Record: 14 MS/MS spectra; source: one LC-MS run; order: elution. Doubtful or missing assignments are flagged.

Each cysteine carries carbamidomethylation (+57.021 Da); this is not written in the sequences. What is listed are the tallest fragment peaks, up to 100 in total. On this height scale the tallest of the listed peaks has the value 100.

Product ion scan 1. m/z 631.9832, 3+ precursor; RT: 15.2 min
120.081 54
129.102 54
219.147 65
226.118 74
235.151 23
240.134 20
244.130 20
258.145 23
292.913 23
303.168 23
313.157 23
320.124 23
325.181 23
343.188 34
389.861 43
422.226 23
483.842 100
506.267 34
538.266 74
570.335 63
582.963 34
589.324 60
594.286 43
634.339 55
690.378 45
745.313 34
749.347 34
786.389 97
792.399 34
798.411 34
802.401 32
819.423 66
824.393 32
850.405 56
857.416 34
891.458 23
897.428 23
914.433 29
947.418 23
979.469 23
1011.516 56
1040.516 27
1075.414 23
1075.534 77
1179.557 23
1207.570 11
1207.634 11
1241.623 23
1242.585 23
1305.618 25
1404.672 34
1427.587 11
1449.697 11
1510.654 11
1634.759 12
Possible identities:
1. FVDKVTEPQTDM(ox)RPSK - high
Modifications: oxidation on M12
Monoisotopic mass: 1892.9302 Da
Precursor mass error: -1.3 ppm
Interpreted peaks: 634.34 (y5), 749.35 (y6), 850.41 (y7), 1075.53 (y9), 538.27 (y9²⁺), 1305.62 (y11), 1404.67 (y12), 824.39 (y14²⁺), 589.32 (b5), 690.38 (b6), 819.42 (b7), 129.10 (y1-H2O), 235.15 (y4-H2O²⁺), 570.34 (y5-CH4SO), 1011.52 (y9-CH4SO), 792.40 (y14-CH4SO²⁺), 802.40 (b7-NH3), 1242.59 (b11-H2O), 219.15 (a2), 120.08 (Imm-F)

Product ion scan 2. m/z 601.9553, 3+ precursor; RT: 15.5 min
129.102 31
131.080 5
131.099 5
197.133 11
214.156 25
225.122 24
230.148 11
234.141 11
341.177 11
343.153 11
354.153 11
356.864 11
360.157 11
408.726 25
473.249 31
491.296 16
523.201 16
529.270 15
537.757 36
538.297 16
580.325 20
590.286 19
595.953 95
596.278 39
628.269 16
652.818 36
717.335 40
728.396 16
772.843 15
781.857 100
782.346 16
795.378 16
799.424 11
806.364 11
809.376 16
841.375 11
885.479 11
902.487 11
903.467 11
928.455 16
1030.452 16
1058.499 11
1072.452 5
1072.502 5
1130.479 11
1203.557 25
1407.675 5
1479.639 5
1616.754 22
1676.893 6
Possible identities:
1. QLEETEEEAARANASR - fairly high
Modifications: none
Monoisotopic mass: 1802.8395 Da
Precursor mass error: +2.5 ppm
Interpreted peaks: 408.73 (y8²⁺), 473.25 (y9²⁺), 1203.56 (y11), 652.82 (y12²⁺), 717.34 (y13²⁺), 781.86 (y14²⁺), 1130.48 (b10), 799.42 (y8-NH3), 928.46 (y9-NH3), 772.84 (y14-H2O²⁺), 225.12 (b2-NH3), 806.36 (b15-H2O²⁺), 214.16 (a2), 595.95 (prec-H2O³⁺), 596.28 (prec-NH3³⁺)

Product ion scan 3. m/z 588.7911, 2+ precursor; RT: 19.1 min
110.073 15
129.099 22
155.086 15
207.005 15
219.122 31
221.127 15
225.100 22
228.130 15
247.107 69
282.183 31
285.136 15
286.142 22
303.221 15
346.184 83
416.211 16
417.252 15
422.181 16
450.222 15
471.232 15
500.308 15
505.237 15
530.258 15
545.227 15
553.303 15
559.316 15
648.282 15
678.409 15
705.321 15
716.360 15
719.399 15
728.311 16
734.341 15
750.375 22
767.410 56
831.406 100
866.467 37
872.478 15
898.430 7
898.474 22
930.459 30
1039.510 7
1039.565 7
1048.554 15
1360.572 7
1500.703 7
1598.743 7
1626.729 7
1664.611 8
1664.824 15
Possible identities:
1. M(ox)VVPM(ox)ESPVR - fairly high
Modifications: oxidation on M1 and oxidation on M5
Monoisotopic mass: 1175.5679 Da
Precursor mass error: -0.2 ppm
Interpreted peaks: 734.34 (y6), 831.41 (y7), 416.21 (y7²⁺), 930.46 (y8), 247.11 (b2), 346.18 (b3), 866.47 (y8-CH4SO)

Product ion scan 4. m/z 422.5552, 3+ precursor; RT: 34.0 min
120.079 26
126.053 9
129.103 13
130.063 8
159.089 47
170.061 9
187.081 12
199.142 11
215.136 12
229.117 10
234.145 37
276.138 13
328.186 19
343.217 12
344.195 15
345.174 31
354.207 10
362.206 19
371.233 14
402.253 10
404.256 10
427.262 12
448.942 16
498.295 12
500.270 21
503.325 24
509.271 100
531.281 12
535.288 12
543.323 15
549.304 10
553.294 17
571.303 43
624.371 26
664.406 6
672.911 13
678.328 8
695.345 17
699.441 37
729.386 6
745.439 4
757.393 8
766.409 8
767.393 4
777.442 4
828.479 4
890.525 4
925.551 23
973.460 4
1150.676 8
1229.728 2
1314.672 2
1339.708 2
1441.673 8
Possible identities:
1. KELEAWFQSK - high
Modifications: none
Monoisotopic mass: 1264.6452 Da
Precursor mass error: -1.1 ppm
Interpreted peaks: 234.15 (y2), 362.21 (y3), 509.27 (y4), 695.35 (y5), 371.23 (b3), 500.27 (b4), 571.30 (b5), 757.39 (b6), 129.10 (y1-H2O), 344.20 (y3-H2O), 345.17 (y3-NH3), 678.33 (y5-NH3), 354.21 (b3-NH3), 553.29 (b5-H2O), 120.08 (Imm-F), 159.09 (Imm-W)

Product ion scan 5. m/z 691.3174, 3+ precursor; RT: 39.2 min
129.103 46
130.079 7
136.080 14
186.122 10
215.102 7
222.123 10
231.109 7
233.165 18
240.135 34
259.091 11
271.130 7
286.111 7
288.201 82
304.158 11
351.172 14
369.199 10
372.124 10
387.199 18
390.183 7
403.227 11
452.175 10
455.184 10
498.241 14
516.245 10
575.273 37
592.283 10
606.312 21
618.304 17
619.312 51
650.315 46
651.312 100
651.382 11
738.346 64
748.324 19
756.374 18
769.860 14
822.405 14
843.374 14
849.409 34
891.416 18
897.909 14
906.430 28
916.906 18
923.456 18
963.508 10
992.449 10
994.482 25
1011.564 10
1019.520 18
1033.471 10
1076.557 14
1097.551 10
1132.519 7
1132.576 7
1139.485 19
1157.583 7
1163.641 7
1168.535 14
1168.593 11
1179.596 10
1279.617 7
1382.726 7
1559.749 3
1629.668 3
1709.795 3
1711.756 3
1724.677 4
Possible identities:
1. (pyro)-QKFEEMQSSAGKYGDDLR - high
Modifications: cyclisation to pyroglutamate on the N-terminus
Monoisotopic mass: 2070.9317 Da
Precursor mass error: -0.6 ppm
Interpreted peaks: 288.20 (y2), 403.23 (y3), 575.27 (y5), 738.35 (y6), 923.46 (y8), 994.48 (y9), 843.37 (y15²⁺), 916.91 (y16²⁺), 240.14 (b2), 387.20 (b3), 516.25 (b4), 849.41 (y7-NH3), 906.43 (y8-NH3), 769.86 (y14-H2O²⁺), 222.12 (b2-H2O), 369.20 (b3-H2O), 498.24 (b4-H2O)

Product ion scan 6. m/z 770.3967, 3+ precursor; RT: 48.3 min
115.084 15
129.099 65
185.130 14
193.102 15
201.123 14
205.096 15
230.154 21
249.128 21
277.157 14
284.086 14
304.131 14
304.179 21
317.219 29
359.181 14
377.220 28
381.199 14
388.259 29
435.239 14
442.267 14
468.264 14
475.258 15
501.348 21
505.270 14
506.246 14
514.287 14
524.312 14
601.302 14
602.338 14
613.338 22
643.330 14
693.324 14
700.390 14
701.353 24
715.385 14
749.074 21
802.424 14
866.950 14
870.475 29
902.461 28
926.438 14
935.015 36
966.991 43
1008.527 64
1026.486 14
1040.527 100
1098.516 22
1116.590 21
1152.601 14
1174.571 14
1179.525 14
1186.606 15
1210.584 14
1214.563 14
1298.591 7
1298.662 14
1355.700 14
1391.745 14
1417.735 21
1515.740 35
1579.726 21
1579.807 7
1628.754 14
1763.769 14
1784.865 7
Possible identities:
1. TKFEAELAM(ox)RQSVEGDIAGLK - fairly high
Modifications: oxidation on M9
Monoisotopic mass: 2308.1733 Da
Precursor mass error: -2.2 ppm
Interpreted peaks: 317.22 (y3), 388.26 (y4), 501.35 (y5), 802.42 (y8), 1116.59 (y11), 866.95 (y16²⁺), 902.46 (y17²⁺), 966.99 (y18²⁺), 1040.53 (y19²⁺), 230.15 (b2), 377.22 (b3), 701.35 (y13-H2O²⁺), 870.48 (y17-CH4SO²⁺), 1008.53 (y19-CH4SO²⁺)

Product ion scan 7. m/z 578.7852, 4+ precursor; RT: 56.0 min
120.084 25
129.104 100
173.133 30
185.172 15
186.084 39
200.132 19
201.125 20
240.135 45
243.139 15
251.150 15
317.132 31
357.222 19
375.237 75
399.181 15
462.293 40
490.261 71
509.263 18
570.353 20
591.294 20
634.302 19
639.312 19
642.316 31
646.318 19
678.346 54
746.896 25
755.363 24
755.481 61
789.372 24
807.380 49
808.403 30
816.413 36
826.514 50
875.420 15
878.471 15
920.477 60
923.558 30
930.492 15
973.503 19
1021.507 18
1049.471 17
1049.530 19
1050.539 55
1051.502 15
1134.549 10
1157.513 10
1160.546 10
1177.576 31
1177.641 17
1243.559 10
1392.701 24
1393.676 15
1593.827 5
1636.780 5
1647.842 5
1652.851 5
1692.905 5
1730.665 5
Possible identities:
1. GQMM(ox)GTVTVDVKEIESTDLSR - medium
2. GQM(ox)MGTVTVDVKEIESTDLSR - very low
The fragments leave the site open.
Interpreted peaks (best match): 375.24 (y3), 490.26 (y4), 678.35 (y6), 807.38 (y7), 920.48 (y8), 1049.53 (y9), 186.08 (b2), 317.13 (b3), 357.22 (y3-H2O), 789.37 (y7-H2O)

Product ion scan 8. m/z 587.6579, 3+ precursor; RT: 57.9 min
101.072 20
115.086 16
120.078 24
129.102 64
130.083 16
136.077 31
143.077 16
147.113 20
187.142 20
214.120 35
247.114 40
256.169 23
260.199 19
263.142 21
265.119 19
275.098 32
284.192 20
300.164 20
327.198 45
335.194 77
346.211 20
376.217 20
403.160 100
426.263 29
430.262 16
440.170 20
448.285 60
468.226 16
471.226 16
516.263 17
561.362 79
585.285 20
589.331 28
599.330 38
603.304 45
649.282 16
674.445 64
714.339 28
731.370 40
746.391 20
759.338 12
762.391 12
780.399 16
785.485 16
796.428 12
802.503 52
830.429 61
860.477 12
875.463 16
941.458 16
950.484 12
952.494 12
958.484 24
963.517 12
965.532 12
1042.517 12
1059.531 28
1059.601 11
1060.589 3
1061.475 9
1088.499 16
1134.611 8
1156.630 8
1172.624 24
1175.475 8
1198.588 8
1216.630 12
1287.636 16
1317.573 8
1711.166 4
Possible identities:
1. AAALVYLTQVQEQAQK - high
Modifications: none
Monoisotopic mass: 1759.9468 Da
Precursor mass error: +2.8 ppm
Interpreted peaks: 147.11 (y1), 346.21 (y3), 603.30 (y5), 731.37 (y6), 830.43 (y7), 958.48 (y8), 1059.53 (y9), 1172.62 (y10), 214.12 (b3), 327.20 (b4), 426.26 (b5), 589.33 (b6), 129.10 (y1-H2O), 130.08 (y1-NH3), 585.29 (y5-H2O), 714.34 (y6-NH3), 941.46 (y8-NH3), 471.23 (y8-NH3²⁺), 1042.52 (y9-NH3), 115.09 (a2), 101.07 (Imm-Q), 136.08 (Imm-Y)

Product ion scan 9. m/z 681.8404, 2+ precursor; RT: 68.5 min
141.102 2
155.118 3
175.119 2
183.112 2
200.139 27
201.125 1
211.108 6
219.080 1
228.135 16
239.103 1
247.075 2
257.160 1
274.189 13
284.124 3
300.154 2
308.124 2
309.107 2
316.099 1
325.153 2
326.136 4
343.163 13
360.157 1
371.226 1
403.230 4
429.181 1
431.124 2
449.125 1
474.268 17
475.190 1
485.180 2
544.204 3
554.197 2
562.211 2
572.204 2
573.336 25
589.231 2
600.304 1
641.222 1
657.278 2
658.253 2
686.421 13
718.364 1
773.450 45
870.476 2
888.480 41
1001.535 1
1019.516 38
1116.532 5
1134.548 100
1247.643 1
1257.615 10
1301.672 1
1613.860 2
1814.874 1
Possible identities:
1. NLDMDSIVAEVR selected as M+1 - fairly high
Modifications: none
Monoisotopic mass: 1360.6657 Da
Interpreted peaks: 175.12 (y1), 274.19 (y2), 403.23 (y3), 474.27 (y4), 573.34 (y5), 686.42 (y6), 773.45 (y7), 888.48 (y8), 1019.52 (y9), 1134.55 (y10), 1247.64 (y11), 228.14 (b2), 343.16 (b3), 589.23 (b5), 257.16 (y2-NH3), 870.48 (y8-H2O), 1116.53 (y10-H2O), 211.11 (b2-NH3), 325.15 (b3-H2O), 326.14 (b3-NH3), 572.20 (b5-NH3), 658.25 (b6-H2O), 200.14 (a2), 183.11 (internal SI-H2O), 201.13 (internal SI), 219.08 (internal DM-CO), 247.08 (internal DM), 300.15 (internal VAE), 360.16 (internal LDM), 475.19 (internal LDMD)

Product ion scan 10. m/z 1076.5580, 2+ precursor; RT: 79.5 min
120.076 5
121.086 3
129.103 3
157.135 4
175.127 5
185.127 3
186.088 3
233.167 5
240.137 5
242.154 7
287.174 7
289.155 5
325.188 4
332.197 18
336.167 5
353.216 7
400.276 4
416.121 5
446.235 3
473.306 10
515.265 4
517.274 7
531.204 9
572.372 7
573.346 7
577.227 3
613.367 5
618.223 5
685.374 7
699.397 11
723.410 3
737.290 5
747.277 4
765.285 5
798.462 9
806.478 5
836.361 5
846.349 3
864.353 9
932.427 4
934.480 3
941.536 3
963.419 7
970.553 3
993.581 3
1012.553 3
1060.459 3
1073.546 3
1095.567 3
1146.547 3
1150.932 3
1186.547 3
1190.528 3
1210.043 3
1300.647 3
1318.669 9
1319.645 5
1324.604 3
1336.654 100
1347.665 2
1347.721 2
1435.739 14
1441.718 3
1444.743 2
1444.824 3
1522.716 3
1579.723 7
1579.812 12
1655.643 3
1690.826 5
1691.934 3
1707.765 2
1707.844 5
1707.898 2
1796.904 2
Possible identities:
1. AIFIQGSVPSGCESFVVNLK - high
Modifications: only the fixed ones
Monoisotopic mass: 2151.1034 Da
Precursor mass error: -0.9 ppm
Interpreted peaks: 473.31 (y4), 572.37 (y5), 806.48 (y7), 1095.57 (y9), 1336.65 (y12), 1435.74 (y13), 1707.84 (y16), 185.13 (b2), 332.20 (b3), 573.35 (b5), 129.10 (y1-H2O), 1318.67 (y12-H2O), 1319.65 (y12-NH3), 1690.83 (y16-NH3), 798.46 (b8-H2O), 157.14 (a2), 186.09 (internal QG), 618.22 (internal PSGCES)

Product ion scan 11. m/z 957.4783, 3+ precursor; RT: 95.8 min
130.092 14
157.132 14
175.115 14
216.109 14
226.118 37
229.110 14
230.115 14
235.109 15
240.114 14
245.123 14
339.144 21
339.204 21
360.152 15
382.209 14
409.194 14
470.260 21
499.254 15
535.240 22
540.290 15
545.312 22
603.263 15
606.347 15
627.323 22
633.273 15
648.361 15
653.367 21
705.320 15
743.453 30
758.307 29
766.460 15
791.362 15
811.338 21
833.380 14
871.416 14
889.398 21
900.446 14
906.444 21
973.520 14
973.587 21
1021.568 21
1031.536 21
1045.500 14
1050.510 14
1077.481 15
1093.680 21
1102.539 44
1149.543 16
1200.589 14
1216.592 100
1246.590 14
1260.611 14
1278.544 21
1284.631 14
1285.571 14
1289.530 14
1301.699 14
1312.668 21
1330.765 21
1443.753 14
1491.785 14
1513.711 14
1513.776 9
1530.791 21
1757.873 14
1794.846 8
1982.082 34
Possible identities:
1. EGTDTSQGIPQLISNINACQVVAEAVR - fairly high
Modifications: only the fixed ones
Monoisotopic mass: 2869.4240 Da
Precursor mass error: -3.8 ppm
Interpreted peaks: 545.31 (y5), 743.45 (y7), 1031.54 (y9), 1443.75 (y13), 1530.79 (y14), 1982.08 (y18), 889.40 (b9), 1312.67 (y12-NH3), 1513.78 (y14-NH3), 758.31 (b8-H2O), 339.20 (internal IPQ), 653.37 (internal PQLISN)

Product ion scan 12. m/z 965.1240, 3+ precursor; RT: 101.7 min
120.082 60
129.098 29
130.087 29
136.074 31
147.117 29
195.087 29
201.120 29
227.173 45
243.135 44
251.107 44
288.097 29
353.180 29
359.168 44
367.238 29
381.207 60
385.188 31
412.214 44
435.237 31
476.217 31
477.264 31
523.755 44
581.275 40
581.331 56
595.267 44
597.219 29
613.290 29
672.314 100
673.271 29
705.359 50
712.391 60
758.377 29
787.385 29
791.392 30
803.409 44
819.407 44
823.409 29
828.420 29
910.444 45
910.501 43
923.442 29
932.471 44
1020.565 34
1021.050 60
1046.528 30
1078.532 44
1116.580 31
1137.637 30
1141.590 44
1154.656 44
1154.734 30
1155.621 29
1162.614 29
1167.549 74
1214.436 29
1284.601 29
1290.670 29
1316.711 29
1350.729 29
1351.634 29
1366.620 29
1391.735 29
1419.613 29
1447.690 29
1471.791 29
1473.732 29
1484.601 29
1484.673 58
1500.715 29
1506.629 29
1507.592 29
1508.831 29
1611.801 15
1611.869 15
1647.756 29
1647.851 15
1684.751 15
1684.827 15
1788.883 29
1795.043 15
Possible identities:
1. (ac)-SDEGKLFIGGLSYDTTEQSLEEAFSK - fairly high
Modifications: acetylation on the N-terminus
Monoisotopic mass: 2892.3553 Da
Precursor mass error: -1.8 ppm
Interpreted peaks: 381.21 (y3), 823.41 (y7), 412.21 (y7²⁺), 910.44 (y8), 1167.55 (y10), 1484.67 (y13), 1647.76 (y14), 672.31 (b6), 932.47 (b8), 1046.53 (b10), 523.76 (b10²⁺), 705.36 (b13²⁺), 130.09 (y1-NH3), 1351.63 (y12-H2O), 1141.59 (b11-H2O), 120.08 (Imm-F), 136.07 (Imm-Y)

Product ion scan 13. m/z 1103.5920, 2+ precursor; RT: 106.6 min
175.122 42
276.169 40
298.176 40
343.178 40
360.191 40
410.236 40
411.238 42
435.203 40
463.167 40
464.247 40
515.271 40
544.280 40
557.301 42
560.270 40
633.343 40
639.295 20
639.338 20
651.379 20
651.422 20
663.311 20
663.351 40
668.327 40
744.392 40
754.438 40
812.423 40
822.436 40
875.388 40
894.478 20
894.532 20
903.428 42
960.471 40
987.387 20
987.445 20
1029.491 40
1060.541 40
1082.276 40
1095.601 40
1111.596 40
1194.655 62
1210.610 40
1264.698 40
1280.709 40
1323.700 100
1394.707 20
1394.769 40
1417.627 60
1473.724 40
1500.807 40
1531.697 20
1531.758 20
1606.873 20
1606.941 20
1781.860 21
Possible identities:
1. EALAQSVLAEVPNQLVSYFK - fairly high
Modifications: none
Monoisotopic mass: 2205.1681 Da
Precursor mass error: +0.6 ppm
Interpreted peaks: 544.28 (y4), 1095.60 (y9), 1194.66 (y10), 1323.70 (y11), 1394.71 (y12), 1606.87 (y14), 1111.60 (b11)

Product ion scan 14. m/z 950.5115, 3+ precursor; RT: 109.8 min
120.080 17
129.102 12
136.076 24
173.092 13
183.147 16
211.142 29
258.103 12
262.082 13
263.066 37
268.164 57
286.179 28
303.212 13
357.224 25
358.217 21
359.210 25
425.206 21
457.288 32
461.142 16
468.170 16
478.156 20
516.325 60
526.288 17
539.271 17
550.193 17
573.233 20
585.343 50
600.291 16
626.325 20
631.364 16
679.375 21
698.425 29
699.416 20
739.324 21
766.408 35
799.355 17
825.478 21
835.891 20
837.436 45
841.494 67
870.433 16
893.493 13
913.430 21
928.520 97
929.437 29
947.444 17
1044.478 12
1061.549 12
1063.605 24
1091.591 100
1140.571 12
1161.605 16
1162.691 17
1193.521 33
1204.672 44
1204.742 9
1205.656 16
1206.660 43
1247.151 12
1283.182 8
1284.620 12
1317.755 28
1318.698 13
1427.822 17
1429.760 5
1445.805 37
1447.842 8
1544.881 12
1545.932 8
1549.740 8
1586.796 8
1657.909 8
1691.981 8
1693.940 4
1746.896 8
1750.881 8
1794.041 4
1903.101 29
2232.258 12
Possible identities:
1. ATIANM(ox)DTIPLFVQLLYSPLDNVKR selected as M+1 - fairly high
Modifications: oxidation on M6
Monoisotopic mass: 2847.5205 Da
Interpreted peaks: 303.21 (y2), 516.33 (y4), 631.36 (y5), 841.49 (y7), 928.52 (y8), 1091.59 (y9), 1204.67 (y10), 1317.76 (y11), 1445.81 (y12), 1544.88 (y13), 1691.98 (y14), 173.09 (b2), 286.18 (b3), 947.44 (b9), 1427.82 (y12-H2O), 268.16 (b3-H2O), 600.29 (b6-H2O), 929.44 (b9-H2O), 1140.57 (b11-NH3), 585.34 (internal PLFVQ), 698.43 (internal PLFVQL), 120.08 (Imm-F), 136.08 (Imm-Y)

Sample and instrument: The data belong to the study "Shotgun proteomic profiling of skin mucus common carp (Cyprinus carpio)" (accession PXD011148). The sample originates from Cyprinus carpio. Sample conditions: material: skin mucus; treatment: Ichthyophthirius multifiliis exposure by cohabitation; time: 1 day post-exposure; group: exposed 1 day. Proteolytic enzyme: trypsin. The mass spectrometer used for acquisition was TripleTOF 5600.